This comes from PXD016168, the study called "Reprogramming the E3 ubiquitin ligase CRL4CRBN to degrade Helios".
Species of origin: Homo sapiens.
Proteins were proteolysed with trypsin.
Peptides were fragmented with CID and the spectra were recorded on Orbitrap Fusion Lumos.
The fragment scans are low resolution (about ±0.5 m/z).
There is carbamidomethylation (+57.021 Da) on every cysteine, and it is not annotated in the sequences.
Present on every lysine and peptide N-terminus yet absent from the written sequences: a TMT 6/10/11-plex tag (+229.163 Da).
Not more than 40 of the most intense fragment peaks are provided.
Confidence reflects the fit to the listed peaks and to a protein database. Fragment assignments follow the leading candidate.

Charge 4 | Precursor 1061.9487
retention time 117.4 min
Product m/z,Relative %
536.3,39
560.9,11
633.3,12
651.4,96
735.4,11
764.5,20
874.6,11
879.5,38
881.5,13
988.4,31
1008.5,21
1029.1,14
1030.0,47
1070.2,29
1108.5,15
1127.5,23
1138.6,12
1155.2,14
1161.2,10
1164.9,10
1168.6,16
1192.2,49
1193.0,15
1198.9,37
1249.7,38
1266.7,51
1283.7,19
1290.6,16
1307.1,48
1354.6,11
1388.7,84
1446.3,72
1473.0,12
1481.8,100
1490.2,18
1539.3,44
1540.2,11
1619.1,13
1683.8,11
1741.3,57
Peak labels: 1481.8 = b23++ | 651.4 = y3 | 1388.7 = b21++ | 1446.3 = b22++ | 1741.3 = b27++ | 1266.7 = b9 | 1192.2 = b18++ | 1307.1 = b20++ | 1539.3 = b24++ | 536.3 = y2 | 1249.7 = b19++ | 879.5 = y5 | 988.4 = b15++ | 1070.2 = b16++ | 1127.5 = b17++ | 1008.5 = y6 or b7-NH3 | 764.5 = y4 | 1283.7 = y8 | 1490.2 = y22++ | 1168.6 = y7 | 881.5 = b5 | 1619.1 = b25++ | 1138.6 = b8 | 633.3 = y3-H2O or y8-H2O++ | 1354.6 = y9 | 1683.8 = b26++ | 735.4 = y10++ | 874.6 = y12++
Plausible peptides: {"YQQTMGSLQPLCHSDYDEDDYDADCEDIDCK": 0.99}
Modifications: only the fixed ones; Formula: C170[13C]8H264N42[15N]2O68S4; Calculated mass: 4243.7645 Da; Explained intensity: 82%; Bonds covered: 18 of 30; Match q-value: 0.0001; From protein: Transcription initiation factor TFIID subunit 1 (TAF1, P21675); Protein positions: 124-154; Protein's organism: Homo sapiens; Stretches of unproven order: Y1-M5, G6-L8, P10-D15, C30-K31